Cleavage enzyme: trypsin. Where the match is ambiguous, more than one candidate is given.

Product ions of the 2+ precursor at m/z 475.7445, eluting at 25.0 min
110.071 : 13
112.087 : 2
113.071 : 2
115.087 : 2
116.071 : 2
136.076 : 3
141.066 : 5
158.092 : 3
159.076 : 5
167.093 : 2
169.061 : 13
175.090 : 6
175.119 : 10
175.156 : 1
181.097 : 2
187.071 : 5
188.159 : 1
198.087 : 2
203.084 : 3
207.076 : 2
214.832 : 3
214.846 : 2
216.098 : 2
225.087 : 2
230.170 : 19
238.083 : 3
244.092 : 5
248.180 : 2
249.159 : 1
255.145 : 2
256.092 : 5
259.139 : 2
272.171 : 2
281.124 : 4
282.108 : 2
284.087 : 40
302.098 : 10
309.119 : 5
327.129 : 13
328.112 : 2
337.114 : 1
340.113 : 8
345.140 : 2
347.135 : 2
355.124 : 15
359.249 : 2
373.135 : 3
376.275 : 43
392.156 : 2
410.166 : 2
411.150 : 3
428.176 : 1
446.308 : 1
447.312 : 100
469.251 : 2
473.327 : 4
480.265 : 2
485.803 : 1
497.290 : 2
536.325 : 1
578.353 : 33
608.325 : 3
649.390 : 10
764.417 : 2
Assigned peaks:
376.275	y1+
447.312	y2+
578.353	y3+
649.390	y4+
764.417	y5+
187.071	b2+
302.098	b3+
373.135	b4+
359.249	y1-NH3+
169.061	b2-H2O+
284.087	b3-H2O+
355.124	b4-H2O+
159.076	a2+
345.140	a4+
175.090	int. AM-CO
203.084	int. AM
244.092	int. GDA
230.170	intact tag
Top candidate: EGDAMAK[TMT6plex] (confidence 0.95)
Modified residues: a TMT 6/10/11-plex tag on K7
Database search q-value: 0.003